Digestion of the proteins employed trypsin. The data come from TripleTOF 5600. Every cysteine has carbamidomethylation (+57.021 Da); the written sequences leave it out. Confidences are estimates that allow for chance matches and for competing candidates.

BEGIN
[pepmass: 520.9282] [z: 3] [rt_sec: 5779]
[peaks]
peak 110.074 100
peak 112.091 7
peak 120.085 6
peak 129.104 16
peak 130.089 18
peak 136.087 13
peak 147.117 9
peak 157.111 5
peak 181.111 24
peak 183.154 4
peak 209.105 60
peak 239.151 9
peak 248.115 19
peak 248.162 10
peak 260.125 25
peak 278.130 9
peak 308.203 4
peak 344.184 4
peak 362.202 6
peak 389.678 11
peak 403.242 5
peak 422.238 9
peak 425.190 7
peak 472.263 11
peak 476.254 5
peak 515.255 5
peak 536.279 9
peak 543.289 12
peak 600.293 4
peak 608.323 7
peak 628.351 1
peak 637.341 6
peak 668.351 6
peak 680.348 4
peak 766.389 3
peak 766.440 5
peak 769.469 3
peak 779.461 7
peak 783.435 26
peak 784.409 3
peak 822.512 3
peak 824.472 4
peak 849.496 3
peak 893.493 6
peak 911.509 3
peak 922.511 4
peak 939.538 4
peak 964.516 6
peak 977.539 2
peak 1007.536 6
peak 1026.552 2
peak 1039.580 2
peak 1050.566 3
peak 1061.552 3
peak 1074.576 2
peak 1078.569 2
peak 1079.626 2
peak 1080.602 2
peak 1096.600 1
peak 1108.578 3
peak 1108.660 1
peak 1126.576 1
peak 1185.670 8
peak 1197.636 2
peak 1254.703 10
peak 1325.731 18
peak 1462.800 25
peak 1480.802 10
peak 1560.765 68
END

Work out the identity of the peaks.
- y2, 248.162
- y3, 362.202
- y4, 476.254
- y7, 783.435
- y8, 939.538
- y10, 1185.670
- b2, 209.105
- b6(2+), 389.678
- b10(2+), 600.293
- y1-18, 129.104
- y8-17, 922.511
- y11-98, 1254.703
- y12-98, 1325.731
- b3-98, 278.130
- b4-98, 425.190
- b11-98(2+), 608.323
- a2, 181.111
- precursor-17(3+), 515.255
- precursor, 1560.765
- imm. H, 110.074

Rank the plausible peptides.
- HAS[Phospho]FVRPPLNNTK [99%]